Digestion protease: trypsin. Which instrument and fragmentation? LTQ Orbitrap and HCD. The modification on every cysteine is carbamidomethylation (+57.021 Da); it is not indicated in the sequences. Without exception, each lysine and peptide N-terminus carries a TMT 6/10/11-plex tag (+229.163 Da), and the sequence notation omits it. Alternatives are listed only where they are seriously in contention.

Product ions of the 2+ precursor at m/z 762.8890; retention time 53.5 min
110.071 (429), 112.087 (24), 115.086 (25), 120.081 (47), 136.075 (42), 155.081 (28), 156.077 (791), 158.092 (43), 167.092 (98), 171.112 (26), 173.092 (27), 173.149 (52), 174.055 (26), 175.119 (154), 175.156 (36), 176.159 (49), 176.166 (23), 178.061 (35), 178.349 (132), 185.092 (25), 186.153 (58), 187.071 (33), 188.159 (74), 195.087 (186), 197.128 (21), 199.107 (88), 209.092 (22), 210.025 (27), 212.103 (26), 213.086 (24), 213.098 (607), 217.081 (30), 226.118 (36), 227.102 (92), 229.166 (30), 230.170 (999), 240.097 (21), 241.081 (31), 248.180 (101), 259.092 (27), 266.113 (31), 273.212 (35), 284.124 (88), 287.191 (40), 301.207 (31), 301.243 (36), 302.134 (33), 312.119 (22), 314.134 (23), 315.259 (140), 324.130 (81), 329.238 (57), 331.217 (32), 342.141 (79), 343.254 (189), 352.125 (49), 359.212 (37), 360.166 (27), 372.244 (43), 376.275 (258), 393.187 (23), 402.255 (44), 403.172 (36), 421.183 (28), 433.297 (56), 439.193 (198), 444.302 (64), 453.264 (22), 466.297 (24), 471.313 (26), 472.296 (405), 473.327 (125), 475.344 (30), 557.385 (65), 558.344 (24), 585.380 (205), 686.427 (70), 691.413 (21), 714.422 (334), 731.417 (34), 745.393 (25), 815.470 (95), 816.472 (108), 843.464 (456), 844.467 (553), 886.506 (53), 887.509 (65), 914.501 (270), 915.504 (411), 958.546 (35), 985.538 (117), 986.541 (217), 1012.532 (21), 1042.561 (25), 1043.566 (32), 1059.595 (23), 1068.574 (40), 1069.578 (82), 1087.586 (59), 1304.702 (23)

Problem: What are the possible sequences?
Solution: LELEEAATPEGH
Conf.: near certain

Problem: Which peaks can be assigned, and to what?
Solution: 156.077 -> y1, 213.098 -> y2, 342.141 -> y3, 439.193 -> y4, 343.254 -> b1, 472.296 -> b2, 585.380 -> b3, 714.422 -> b4, 843.464 -> b5, 914.501 -> b6, 985.538 -> b7, 195.087 -> y2-H2O, 324.130 -> y3-H2O, 421.183 -> y4-H2O, 1068.574 -> b8-H2O, 315.259 -> a1, 444.302 -> a2, 557.385 -> a3, 686.427 -> a4, 815.470 -> a5, 886.506 -> a6, 155.081 -> AT-H2O internal, 171.112 -> TP-CO internal, 173.092 -> AT internal, 187.071 -> EG internal, 199.107 -> TP internal, 209.092 -> PE-H2O internal, 227.102 -> PE internal, 241.081 -> EE-H2O internal, 259.092 -> EE internal, 266.113 -> PEG-H2O internal, 284.124 -> PEG internal, 110.071 -> imm(H), 230.170 -> intact tag

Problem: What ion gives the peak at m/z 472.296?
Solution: The m/z 472.296 peak is b2, meaning the first 2 residues (LE), charge 1+.